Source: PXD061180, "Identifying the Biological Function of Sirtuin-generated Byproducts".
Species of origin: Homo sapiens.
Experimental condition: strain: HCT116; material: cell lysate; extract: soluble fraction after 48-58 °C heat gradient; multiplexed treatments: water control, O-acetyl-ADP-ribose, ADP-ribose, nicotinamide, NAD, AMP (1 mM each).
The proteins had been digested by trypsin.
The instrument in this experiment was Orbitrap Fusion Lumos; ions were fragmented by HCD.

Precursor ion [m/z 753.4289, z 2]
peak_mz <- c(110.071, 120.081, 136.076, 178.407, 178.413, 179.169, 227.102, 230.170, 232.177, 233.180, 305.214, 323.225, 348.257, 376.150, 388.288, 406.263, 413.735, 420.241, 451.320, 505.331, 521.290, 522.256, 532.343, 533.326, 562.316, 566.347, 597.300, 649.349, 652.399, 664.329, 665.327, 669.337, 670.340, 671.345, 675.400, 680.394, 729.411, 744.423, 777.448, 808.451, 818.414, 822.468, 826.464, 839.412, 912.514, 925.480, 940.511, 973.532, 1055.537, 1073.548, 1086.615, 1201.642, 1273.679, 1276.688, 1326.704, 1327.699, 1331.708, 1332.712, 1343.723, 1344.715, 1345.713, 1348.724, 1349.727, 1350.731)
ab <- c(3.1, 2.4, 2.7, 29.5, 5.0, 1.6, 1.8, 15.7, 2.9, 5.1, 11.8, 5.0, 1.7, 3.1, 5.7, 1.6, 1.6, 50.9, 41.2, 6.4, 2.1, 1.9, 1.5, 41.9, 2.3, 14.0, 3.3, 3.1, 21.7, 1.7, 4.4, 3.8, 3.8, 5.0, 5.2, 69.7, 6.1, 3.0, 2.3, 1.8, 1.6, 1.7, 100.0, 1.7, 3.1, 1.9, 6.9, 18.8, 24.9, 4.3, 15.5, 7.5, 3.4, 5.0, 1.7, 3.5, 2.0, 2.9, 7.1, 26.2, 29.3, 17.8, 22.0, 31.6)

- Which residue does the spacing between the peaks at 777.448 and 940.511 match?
  The residue mass of tyrosine (Y) is 163.063, which matches the gap of 163.063.

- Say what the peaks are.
  y1 = 451.320, y2 = 566.347, y3 = 729.411, y4 = 826.464, y4++ = 413.735, y5 = 973.532, y6 = 1086.615, b1 = 420.241, b2 = 533.326, b3 = 680.394, b4 = 777.448, b5 = 940.511, b6 = 1055.537, y4-H2O = 808.451, a2 = 505.331, a3 = 652.399, a5 = 912.514, p-H2O++ = 744.423, internal PYD = 376.150, immonium F = 120.081, immonium Y = 136.076, intact tag = 305.214

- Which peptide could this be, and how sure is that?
  1) [TMTpro]-DLFPYDK[TMTpro] [secure]

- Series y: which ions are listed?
  y1, y2, y3, y4, y5 and y6.

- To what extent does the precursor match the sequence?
  theoretical_mz=753.4284; error=+0.6 ppm.